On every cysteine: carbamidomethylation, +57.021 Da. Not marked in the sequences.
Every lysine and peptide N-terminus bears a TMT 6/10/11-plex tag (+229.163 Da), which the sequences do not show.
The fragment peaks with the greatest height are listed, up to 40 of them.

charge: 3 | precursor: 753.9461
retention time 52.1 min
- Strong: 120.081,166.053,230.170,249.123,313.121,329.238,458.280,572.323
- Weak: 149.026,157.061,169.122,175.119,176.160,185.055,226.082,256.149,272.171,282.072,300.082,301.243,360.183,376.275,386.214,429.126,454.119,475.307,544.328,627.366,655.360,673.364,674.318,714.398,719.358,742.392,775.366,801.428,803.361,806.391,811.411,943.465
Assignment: VENM[Oxidation]SS[Phospho]NQDGNDSDEFM[Oxidation] (low, 50%); else VENM[Oxidation]SSNQDGNDS[Phospho]DEFM[Oxidation] (very low, 35%)
The doubt is over which residue is modified.
Protein: Coiled-coil domain-containing protein 25 (CCDC25, Q86WR0) | Precursor neutral mass: 2258.816 Da
Matched peaks (best match): 166.05 [y1], 313.12 [y2], 329.24 [b1], 458.28 [b2], 572.32 [b3], 719.36 [b4], 806.39 [b5], 249.12 [y2-CH4SO], 655.36 [b4-CH4SO], 742.39 [b5-CH4SO], 301.24 [a1], 544.33 [a3], 120.08 [Imm-F], 230.17 [whole tag]

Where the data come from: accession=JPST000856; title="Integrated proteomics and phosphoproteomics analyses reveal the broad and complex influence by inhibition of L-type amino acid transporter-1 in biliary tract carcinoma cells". The sample was sourced from Homo sapiens. The sample: strain: KKU-100; material: biliary tract cancer cells; extract: IMAC phosphopeptide enrichment. The enzyme used for digestion was trypsin. Instrument = Q Exactive.